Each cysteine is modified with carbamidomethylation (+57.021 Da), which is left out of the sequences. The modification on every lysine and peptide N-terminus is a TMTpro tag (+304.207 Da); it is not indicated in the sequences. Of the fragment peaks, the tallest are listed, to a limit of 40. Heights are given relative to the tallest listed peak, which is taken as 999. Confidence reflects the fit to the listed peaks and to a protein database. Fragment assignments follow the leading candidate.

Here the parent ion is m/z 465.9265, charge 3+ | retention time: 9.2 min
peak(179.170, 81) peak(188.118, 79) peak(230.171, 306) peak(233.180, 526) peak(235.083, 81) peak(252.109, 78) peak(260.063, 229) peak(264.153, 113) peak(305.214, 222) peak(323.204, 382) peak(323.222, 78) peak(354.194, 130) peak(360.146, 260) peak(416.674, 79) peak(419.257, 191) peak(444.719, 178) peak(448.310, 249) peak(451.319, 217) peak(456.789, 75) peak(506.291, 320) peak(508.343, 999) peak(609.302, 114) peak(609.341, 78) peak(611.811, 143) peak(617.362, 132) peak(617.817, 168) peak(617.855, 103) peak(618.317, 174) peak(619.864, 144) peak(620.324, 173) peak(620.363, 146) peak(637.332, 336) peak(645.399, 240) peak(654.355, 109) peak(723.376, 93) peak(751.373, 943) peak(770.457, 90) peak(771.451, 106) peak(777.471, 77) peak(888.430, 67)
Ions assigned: y1 (451.319); y2 (508.343); y3 (645.399); y3++ (323.204); b1 (419.257); b2 (506.291); b3 (637.332); b4 (751.373); b5 (888.430); b5++ (444.719); a3 (609.341); a4 (723.376); internal NH (252.109); cleaved tag (305.214)
Proposed peptides:
- NSMNHGK (secure, 99%)
PTMs: only the fixed ones; Formula: C46[13C]14H100N14[15N]4O17S; Monoisotopic mass: 1394.7586 Da; Error: -0.6 ppm; Intensity explained: 52%; Cleavages seen: 6 of 6; Order not fixed by the main ion series: none

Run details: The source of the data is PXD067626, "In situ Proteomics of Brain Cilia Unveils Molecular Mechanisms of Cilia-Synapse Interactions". Organism of origin: Mus musculus. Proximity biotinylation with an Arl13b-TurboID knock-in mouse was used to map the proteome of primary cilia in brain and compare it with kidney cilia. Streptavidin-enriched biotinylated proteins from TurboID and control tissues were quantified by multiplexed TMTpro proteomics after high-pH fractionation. Conditions of this sample: extract: streptavidin-enriched biotinylated proteins; fraction: fraction 7. Cleavage enzyme: trypsin. The fragments were produced by HCD.